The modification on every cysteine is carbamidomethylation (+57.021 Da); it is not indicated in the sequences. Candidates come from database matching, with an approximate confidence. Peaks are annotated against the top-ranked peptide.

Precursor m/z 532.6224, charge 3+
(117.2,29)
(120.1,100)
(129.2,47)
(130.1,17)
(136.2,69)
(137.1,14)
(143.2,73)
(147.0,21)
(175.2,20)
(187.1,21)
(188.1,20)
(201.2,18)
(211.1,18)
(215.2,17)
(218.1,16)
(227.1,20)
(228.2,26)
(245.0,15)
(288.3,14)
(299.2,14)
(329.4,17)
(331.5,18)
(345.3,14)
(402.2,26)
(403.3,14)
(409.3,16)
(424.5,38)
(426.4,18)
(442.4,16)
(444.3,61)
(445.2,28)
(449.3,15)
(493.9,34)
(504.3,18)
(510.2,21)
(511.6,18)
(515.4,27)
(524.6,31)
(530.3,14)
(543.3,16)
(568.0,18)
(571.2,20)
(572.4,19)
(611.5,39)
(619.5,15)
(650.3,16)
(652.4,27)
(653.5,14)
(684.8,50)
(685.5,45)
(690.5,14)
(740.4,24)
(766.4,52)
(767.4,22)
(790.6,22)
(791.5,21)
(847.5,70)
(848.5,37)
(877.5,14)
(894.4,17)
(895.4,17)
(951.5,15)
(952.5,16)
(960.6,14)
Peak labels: 175.2: y1, 288.3: y2, 345.3: y3, 402.2: y4, 530.3: y5, 790.6: y7, 847.5: y8, 424.5: y8(2+), 960.6: y9, 524.6: y10(2+), 568.0: y11(2+), 611.5: y12(2+), 684.8: y13(2+), 228.2: b2, 211.1: b2-17, 444.3: b4-18, 120.1: imm F, 136.2: imm Y, 848.5: y8 M+1
What it could be:
1) VQFSSSIGPYKGGLR (prob. 0.99)
Formula: C72H114N20O21
Theoretical neutral mass: 1594.8467 Da
Mass error: -0.9 ppm
Matched intensity: 41%
Bonds covered: 12 of 14
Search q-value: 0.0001
Source protein: Glutamate dehydrogenase (A0A913XDK2)
Protein positions: 84-98
Organism: Exaiptasia diaphana
Measured neutral mass: 1594.845 Da

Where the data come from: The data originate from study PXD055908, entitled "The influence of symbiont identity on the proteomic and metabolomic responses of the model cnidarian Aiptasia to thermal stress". The sample was sourced from Exaiptasia diaphana. The sample: material: host tissue fraction (symbionts removed). Digest: trypsin. Instrument: Orbitrap Fusion Lumos (fragmentation by HCD). Expect fragment mass errors of up to 0.5 m/z.